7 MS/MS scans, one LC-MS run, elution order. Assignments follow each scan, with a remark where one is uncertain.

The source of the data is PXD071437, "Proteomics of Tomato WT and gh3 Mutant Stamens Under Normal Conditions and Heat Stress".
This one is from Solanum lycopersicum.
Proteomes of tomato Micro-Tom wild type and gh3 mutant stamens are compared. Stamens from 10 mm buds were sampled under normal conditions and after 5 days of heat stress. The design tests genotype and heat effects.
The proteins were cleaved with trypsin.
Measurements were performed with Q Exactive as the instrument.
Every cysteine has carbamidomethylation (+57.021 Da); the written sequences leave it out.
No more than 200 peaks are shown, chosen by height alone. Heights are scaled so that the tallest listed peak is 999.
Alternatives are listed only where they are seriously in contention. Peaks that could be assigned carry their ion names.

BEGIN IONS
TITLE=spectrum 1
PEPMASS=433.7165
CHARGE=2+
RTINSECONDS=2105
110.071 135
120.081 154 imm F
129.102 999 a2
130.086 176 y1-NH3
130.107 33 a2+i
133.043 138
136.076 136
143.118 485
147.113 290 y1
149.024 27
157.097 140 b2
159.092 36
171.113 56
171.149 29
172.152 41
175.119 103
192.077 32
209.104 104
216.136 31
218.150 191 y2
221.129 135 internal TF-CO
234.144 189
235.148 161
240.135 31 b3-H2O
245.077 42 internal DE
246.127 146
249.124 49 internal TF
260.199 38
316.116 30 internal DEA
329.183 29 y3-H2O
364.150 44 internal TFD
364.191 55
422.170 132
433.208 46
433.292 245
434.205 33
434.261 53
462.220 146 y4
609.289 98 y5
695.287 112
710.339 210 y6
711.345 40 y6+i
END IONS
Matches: {"GVTFDEAK": "90%"}
PTMs: none
Bonds covered: 5 of 7
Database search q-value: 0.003
Measured neutral mass: 865.418 Da

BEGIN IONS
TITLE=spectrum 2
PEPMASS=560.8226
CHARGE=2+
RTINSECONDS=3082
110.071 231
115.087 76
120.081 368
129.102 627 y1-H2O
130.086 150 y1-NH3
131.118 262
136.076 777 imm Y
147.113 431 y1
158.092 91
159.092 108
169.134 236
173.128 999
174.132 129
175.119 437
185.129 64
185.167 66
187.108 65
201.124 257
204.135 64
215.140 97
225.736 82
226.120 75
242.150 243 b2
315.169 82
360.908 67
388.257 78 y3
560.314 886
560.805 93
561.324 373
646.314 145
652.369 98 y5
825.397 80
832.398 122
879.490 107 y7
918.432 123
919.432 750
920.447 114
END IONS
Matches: {"IQNLYTLQK": "60%"}
Measured neutral mass: 1119.631 Da

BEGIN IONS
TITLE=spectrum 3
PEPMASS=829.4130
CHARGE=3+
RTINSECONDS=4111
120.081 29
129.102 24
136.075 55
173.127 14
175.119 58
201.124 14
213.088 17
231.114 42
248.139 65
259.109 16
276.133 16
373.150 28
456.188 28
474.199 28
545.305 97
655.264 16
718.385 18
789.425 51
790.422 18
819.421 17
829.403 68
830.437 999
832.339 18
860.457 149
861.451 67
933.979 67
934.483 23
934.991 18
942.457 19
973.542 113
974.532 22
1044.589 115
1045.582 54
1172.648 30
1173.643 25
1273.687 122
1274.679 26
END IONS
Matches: no peptide assigned
Measured neutral mass: 2485.217 Da

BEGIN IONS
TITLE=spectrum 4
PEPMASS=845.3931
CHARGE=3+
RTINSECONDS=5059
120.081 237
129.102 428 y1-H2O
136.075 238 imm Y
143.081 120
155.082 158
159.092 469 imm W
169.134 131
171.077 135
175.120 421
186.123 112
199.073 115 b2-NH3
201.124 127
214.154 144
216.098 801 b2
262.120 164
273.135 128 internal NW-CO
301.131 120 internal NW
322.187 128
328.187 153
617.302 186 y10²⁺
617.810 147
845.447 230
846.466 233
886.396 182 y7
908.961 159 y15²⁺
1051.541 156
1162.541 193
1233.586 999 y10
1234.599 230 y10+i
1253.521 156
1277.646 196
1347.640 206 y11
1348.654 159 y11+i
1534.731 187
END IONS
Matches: {"NTNWSDAVLWNPHLTMEQSYK": "90%"}
PTMs: none
Bonds covered: 5 of 20
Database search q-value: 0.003
Measured neutral mass: 2533.157 Da

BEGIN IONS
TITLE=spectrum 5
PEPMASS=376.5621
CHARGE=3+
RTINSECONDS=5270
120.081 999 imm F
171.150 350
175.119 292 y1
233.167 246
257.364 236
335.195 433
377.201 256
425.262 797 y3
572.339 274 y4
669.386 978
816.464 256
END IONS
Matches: {"IKSNLFLHR": "70%"}
Measured neutral mass: 1126.664 Da

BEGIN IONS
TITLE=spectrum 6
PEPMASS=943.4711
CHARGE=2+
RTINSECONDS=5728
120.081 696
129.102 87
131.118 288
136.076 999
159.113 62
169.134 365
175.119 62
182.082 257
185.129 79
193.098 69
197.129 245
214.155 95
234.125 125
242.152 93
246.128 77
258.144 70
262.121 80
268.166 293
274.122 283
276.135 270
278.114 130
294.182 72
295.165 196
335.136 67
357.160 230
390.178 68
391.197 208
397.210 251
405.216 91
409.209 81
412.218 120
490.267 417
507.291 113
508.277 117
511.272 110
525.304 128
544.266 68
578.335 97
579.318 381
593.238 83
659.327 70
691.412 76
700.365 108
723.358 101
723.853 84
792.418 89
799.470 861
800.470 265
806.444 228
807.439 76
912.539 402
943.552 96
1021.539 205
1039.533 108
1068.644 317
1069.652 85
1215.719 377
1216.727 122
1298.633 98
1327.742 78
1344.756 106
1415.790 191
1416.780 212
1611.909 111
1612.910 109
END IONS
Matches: no confident match
Measured neutral mass: 1884.928 Da
Seems to contain ions of: ICPVAEFGVLPSNLLQK [z=2] - b2 274.122, y7 799.470, y10 1068.644, y12 1344.756, y13 1415.790, y15 1611.909

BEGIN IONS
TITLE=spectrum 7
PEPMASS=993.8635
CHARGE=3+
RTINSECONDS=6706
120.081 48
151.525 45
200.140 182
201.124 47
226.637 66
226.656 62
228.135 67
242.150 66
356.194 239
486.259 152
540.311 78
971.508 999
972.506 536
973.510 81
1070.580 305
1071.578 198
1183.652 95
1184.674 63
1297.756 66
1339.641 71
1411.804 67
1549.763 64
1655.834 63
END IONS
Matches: no peptide assigned
Measured neutral mass: 2978.569 Da